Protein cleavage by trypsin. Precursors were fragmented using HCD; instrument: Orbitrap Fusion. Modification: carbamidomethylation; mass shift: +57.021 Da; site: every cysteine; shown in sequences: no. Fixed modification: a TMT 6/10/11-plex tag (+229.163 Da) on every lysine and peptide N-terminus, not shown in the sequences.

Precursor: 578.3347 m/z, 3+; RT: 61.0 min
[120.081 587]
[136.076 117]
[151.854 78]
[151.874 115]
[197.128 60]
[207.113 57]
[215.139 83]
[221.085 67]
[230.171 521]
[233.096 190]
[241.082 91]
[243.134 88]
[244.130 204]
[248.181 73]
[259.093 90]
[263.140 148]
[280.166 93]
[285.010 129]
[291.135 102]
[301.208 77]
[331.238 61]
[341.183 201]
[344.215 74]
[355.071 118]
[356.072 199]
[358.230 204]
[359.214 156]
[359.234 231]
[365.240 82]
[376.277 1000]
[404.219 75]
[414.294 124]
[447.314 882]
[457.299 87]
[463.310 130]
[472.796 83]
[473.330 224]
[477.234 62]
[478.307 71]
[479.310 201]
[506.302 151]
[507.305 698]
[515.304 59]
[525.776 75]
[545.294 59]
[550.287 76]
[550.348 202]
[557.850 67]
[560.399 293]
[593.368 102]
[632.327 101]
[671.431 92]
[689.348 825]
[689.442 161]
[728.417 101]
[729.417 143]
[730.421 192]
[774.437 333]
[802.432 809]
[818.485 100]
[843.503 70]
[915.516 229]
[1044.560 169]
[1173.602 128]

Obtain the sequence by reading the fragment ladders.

In neutral form, the 3+ precursor at m/z 578.3347 has a mass of 1731.982 Da.

Series: y; read from: C-terminus; start: water plus a proton (19.018):
y1 376.277: +357.259 = K(+229.16)
y2 447.314: +71.037 = A
y3 560.399: +113.085 = L/I
y4 689.442: +129.043 = E
y5 818.485: +129.043 = E
Delta mass, final y ion to intact peptide (MH+): 914.50 = an unresolved gap

b ladder, starting at 1.007 for a proton, read from the N-terminus:
b1 359.214: +358.207 = E with the terminal +229.16
b2 545.294: +186.080 = W
b3 632.327: +87.033 = S
b4 689.348: +57.021 = G
b5 802.432: +113.084 = L/I
b6 915.516: +113.084 = L/I
b7 1044.560: +129.044 = E
b8 1173.602: +129.042 = E
Final b -> MH+ less water: 541.38 = an unresolved gap

The spectrum is assigned to EWSGLLEELAK, calculated mass 1731.981 Da. Caveat: nothing in these steps tells L from I.

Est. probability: 99%
Labelled peaks:
mz,ion
215.14,int. LE-CO
230.17,cleaved tag
241.08,int. EE-H2O
243.13,int. LE
259.09,int. EE
359.21,b1
376.28,y1
447.31,y2
545.29,b2
560.40,y3
632.33,b3
671.43,y4-H2O
689.35,b4
689.44,y4
774.44,a5
802.43,b5
818.49,y5
915.52,b6
1044.56,b7
1173.60,b8